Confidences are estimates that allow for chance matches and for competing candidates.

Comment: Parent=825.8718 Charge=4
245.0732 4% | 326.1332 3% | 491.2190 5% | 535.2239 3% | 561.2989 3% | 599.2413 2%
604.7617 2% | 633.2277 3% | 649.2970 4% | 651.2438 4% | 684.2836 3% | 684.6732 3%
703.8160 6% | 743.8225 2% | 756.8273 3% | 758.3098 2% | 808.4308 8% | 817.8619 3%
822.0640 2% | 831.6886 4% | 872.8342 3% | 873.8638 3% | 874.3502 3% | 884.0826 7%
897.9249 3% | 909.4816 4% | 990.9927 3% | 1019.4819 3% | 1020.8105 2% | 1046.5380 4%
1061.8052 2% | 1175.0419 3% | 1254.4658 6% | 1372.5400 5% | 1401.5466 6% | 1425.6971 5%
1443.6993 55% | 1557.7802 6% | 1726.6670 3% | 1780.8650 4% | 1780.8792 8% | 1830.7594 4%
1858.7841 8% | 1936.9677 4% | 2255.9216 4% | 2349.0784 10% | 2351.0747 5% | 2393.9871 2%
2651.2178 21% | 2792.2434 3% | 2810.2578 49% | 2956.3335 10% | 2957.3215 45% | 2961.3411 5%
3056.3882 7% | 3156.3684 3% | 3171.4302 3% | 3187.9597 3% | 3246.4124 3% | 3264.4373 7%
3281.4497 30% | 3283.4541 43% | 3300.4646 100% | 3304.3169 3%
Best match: EDVFC[Carbamidomethyl]GMIHC[Carbamidomethyl]DGVSHIPGGGEHTTFYHLK (near certain, 99%)
Modifications: carbamidomethylation on C5 and carbamidomethylation on C10
Chemical formula: C144H210N40O44S3
Calculated monoisotopic mass: 3299.4587 Da
Explained intensity: 61%
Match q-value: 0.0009
Protein match: A disintegrin and metallopeptidase domain 4 (Adam4, Q8CGQ2)
Organism: Mus musculus
Neutral mass: 3299.458 Da
Order taken from the database: G6-I8, H9-C10, G12-V13, S14-H15, P17-E21, T24-K29
Explained peaks: 808.4308 [y6]; 909.4816 [y7]; 1046.5380 [y8]; 1443.6993 [y13]; 1780.8792 [y16]; 1936.9677 [y18]; 684.6732 [y19^3]; 2349.0784 [y21]; 1175.0419 [y21^2]; 884.0826 [y24^3]; 2810.2578 [y25]; 2957.3215 [y26]; 3056.3882 [y27]; 1019.4819 [y27^3]; 3171.4302 [y28]; 245.0732 [b2]; 491.2190 [b4]; 651.2438 [b5]; 872.8342 [b15^2]; 831.6886 [b23^3]; 1425.6971 [y13-H2O]; 2792.2434 [y25-H2O]; 326.1332 [b3-H2O]; 633.2277 [b5-H2O]; 1726.6670 [b15-H2O]; 3300.4646 [precursor]; 535.2239 [int(PGGGEH)]

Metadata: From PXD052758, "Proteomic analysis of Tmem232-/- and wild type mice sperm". Species of origin: Mus musculus. Proteins were proteolysed with trypsin. For these measurements the instrument was timsTOF Pro. Peaks come from MaxQuant's processed lists, in which most multiply charged fragments are given as 1+.